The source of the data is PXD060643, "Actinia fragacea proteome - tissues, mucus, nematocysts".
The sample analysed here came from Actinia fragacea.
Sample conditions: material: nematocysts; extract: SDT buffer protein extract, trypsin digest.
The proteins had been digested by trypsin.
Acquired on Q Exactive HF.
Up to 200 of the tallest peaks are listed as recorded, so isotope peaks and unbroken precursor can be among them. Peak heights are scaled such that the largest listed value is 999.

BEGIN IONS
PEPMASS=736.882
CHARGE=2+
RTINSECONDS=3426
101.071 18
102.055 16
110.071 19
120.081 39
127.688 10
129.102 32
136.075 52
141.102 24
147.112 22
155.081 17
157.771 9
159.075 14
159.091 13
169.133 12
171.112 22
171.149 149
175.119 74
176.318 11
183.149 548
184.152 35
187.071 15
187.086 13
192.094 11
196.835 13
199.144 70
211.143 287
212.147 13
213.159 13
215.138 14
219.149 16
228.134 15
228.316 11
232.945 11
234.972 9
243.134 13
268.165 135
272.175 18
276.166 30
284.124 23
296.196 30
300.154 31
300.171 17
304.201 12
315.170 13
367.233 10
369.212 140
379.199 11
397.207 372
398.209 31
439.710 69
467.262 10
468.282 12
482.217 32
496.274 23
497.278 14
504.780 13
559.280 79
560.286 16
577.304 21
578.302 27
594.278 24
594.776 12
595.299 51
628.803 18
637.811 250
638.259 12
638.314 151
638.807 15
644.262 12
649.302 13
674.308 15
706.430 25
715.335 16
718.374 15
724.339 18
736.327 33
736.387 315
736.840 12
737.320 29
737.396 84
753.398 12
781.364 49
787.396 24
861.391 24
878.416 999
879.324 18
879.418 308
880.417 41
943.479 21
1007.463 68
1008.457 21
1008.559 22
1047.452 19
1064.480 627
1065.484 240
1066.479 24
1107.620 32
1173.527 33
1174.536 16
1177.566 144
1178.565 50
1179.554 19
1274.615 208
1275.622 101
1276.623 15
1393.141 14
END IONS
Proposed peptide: VVPIGEPGEIC[Carbamidomethyl]FR
Chance of being right: 99%
Elemental formula: C66H105N17O19S
Bond coverage: 10 of 12
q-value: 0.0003
Measured neutral mass: 1471.749 Da
Annotated peaks: imm E = 102.055 | imm F = 120.081 | internal-PG = 155.081 | internal-GE-CO = 159.075 | internal-IG = 171.112 | a2 = 171.149 | y1 = 175.119 | internal-PI-CO = 183.149 | internal-PI-CO isotope = 184.152 | internal-GE = 187.071 | b2 = 199.144 | internal-PI = 211.143 | internal-PI isotope = 212.147 | internal-EI-CO = 215.138 | internal-EI = 243.134 | internal-PIG = 268.165 | internal-GEP = 284.124 | b3 = 296.196 | internal-IGE = 300.154 | internal-VPIG = 367.233 | internal-PIGE = 397.207 | internal-PIGE isotope = 398.209 | y7²⁺ = 439.710 | y3 = 482.217 | y4 = 595.299 | y11-H2O²⁺ = 628.803 | y11²⁺ = 637.811 | y11²⁺ isotope = 638.314 | y5 = 724.339 | y6 = 781.364 | y7-NH3 = 861.391 | y7 = 878.416 | y7 isotope = 879.418 | y7 2nd isotope = 880.417 | y8 = 1007.463 | y9-NH3 = 1047.452 | y9 = 1064.480 | y9 isotope = 1065.484 | y9 2nd isotope = 1066.479 | y10 = 1177.566 | y10 isotope = 1178.565 | y11 = 1274.615 | y11 isotope = 1275.622 | y11 2nd isotope = 1276.623